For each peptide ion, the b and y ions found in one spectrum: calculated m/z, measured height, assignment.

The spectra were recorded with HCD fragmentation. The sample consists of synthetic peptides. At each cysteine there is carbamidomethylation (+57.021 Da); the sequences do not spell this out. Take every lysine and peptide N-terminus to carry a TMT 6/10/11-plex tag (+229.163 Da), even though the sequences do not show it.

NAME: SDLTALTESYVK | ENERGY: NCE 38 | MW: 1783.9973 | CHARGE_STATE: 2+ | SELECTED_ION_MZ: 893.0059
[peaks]
[317.202]=14 b1;
[376.276]=78 y1;
[432.229]=100 b2;
[475.344]=29 y2;
[545.313]=27 b3;
[638.407]=15 y3;
[646.361]=33 b4;
[717.398]=41 b5;
[725.440]=24 y4;
[830.482]=25 b6;
[854.482]=12 y5;
[931.530]=10 b7;
[955.530]=21 y6;
[1060.572]=10 b8;
[1068.614]=12 y7;
[1139.651]=9 y8;
[1147.604]=9 b9;
[1240.699]=7 y9;
[1310.668]=4 b10;
[1353.783]=6 y10;
[1409.736]=5 b11;
[1468.810]=2 y11
END

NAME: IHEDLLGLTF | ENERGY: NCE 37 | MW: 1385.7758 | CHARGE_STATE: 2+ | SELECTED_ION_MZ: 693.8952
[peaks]
[166.086]=18 y1;
[267.134]=32 y2;
[343.254]=14 b1;
[419.237]=82 b5^2+;
[475.779]=11 b6^2+;
[480.313]=20 b2;
[504.290]=43 b7^2+;
[609.356]=11 b3;
[724.383]=100 b4;
[837.467]=48 b5;
[950.551]=18 b6;
[1007.572]=41 b7;
[1120.656]=5 b8
END

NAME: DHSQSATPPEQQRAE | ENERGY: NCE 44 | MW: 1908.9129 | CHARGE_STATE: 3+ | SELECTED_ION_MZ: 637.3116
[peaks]
[148.060]=4 y1;
[219.098]=4 y2;
[241.632]=46 b2^2+;
[285.148]=29 b3^2+;
[345.197]=68 b1;
[349.177]=42 b4^2+;
[392.693]=41 b5^2+;
[428.212]=4 b6^2+;
[429.209]=27 y7^2+;
[477.736]=26 y8^2+;
[478.735]=2 b7^2+;
[482.256]=88 b2;
[503.257]=12 y4;
[569.288]=53 b3;
[697.347]=20 b4;
[760.358]=26 y6;
[784.379]=17 b5;
[855.416]=8 b6;
[857.411]=100 y7;
[954.464]=73 y8;
[956.464]=7 b7;
[1055.512]=4 y9;
[1213.581]=4 y11
END

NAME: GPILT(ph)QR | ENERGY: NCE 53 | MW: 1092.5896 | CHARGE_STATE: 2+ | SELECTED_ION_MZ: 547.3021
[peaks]
[175.119]=84 y1;
[287.192]=100 b1;
[303.178]=20 y2;
[384.244]=33 b2;
[497.328]=64 b3;
[610.413]=8 b4
END

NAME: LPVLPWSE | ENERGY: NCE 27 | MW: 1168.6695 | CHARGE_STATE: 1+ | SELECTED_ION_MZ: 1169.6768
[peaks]
[343.254]=26 b1;
[440.307]=2 b2;
[518.225]=29 y4;
[539.375]=25 b3;
[631.309]=7 y5;
[652.460]=100 b4;
[749.512]=2 b5;
[827.430]=28 y7;
[935.592]=7 b6;
[1022.624]=7 b7
END

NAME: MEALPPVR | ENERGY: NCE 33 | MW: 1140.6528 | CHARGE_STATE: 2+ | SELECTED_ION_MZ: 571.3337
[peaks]
[175.119]=76 y1;
[361.211]=17 b1;
[371.240]=3 y3;
[468.293]=29 y4;
[490.253]=23 b2;
[561.290]=45 b3;
[581.377]=8 y5;
[652.414]=20 y6;
[674.374]=100 b4;
[771.427]=5 b5;
[781.457]=14 y7;
[967.548]=9 b7
END

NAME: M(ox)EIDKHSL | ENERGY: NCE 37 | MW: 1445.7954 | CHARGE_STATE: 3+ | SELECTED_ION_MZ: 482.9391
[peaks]
[110.071]=100 imm(H);
[132.102]=9 y1;
[219.134]=15 y2;
[356.193]=7 y3;
[357.229]=4 y4^2+;
[377.206]=3 b1;
[414.742]=2 y5^2+;
[471.285]=5 y6^2+;
[506.248]=9 b2;
[535.806]=2 y7^2+;
[546.312]=36 b5^2+;
[614.842]=5 b6^2+;
[619.332]=1 b3;
[658.358]=8 b7^2+;
[713.451]=2 y4;
[734.359]=7 b4;
[828.478]=2 y5
END

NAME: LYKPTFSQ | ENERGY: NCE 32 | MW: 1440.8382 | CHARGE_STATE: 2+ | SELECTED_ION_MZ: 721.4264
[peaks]
[147.076]=10 y1;
[234.108]=18 y2;
[343.254]=51 b1;
[381.177]=5 y3;
[506.318]=22 b2;
[531.342]=40 b5^2+;
[579.277]=33 y5;
[604.876]=77 b6^2+;
[648.392]=100 b7^2+;
[863.576]=29 b3;
[936.535]=20 y6;
[1061.676]=3 b5;
[1099.599]=32 y7;
[1295.776]=5 b7
END